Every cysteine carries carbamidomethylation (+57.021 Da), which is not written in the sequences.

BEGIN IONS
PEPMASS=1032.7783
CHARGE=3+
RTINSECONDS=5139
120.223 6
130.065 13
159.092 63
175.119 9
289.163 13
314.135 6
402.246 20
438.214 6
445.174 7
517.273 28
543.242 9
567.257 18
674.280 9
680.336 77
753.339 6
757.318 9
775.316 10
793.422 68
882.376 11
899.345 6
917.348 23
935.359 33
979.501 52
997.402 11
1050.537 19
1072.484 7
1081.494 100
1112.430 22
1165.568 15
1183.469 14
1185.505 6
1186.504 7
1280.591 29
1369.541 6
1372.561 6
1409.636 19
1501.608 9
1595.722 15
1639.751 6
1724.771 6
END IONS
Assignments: y1 at 175.119 | y2 at 289.163 | y3 at 402.246 | y4 at 517.273 | y5 at 680.336 | y6 at 793.422 | y7 at 979.501 | y8 at 1050.537 | y9 at 1165.568 | y10 at 1280.591 | y11 at 1409.636 | y12 at 1595.722 | y13 at 1724.771 | y17^2 at 1081.494 | b6 at 543.242 | b7 at 674.280 | b9 at 935.359 | b13 at 1372.561 | b14 at 1501.608 | y17-18^2 at 1072.484 | b8-18 at 757.318 | b9-18 at 917.348 | internal PSE at 314.135 | internal PPGW at 438.214 | internal EWE at 445.174 | internal PPGWE at 567.257 | internal PPGWEW at 753.339 | Imm-W at 159.092
Leading candidate: AASPSEMTCPPGWEWEDDAWIYDINR, 0.99
Mods: only the fixed ones
Monoisotopic mass: 3095.3066 Da
Precursor error: +2.1 ppm
Backbone bonds with an ion: 16 of 25
Organism: Mus musculus
Precursor neutral mass: 3095.313 Da

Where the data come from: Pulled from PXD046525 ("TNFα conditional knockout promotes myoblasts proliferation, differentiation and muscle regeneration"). organism=Mus musculus. Sample conditions: material: primary myoblasts; genotype: floxed control (Tnf flox); time: 2 days differentiation; extract: cytoplasmic protein fraction. The proteins were cleaved with trypsin. MS2 spectra: HCD, acquired on Orbitrap Exploris 480.